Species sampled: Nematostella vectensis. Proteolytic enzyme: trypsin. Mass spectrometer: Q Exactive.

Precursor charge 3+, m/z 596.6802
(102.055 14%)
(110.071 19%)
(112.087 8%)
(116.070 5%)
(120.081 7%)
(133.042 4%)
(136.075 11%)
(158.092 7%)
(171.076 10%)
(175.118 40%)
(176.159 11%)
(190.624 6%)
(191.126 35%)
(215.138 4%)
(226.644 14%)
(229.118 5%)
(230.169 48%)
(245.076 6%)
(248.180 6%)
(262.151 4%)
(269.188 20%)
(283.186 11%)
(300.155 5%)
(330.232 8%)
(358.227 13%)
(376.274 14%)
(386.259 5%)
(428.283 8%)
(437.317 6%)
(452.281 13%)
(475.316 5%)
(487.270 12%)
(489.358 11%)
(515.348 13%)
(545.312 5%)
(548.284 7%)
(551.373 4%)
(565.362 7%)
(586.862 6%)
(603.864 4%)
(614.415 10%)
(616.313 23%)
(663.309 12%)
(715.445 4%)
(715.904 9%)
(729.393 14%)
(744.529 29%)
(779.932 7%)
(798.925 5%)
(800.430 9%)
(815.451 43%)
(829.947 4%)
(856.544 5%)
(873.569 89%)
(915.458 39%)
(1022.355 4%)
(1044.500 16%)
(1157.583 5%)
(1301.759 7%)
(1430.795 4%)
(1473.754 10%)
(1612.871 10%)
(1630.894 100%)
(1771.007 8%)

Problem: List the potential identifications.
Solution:
* [TMT6plex]-QEELADELVK[TMT6plex]R (very high, 99%)

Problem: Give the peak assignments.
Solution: immonium E 102.055, immonium R-NH3 112.087, y1-NH3 158.092, y1 175.118, intact tag 230.169, internal DE 245.076, internal LAD 300.155, a1 330.232, b1 358.227, y5-H2O^2+ 428.283, b2 487.270, y2-NH3 515.348, y8^2+ 586.862, y3-NH3 614.415, b3 616.313, y10^2+ 715.904, b4 729.393, y4 744.529, b5 800.430, y5-NH3 856.544, y5 873.569, b6 915.458, b7 1044.500, b8 1157.583, y9 1301.759, y10 1430.795

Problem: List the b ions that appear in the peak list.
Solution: b1, b2, b3, b4, b5, b6, b7 and b8.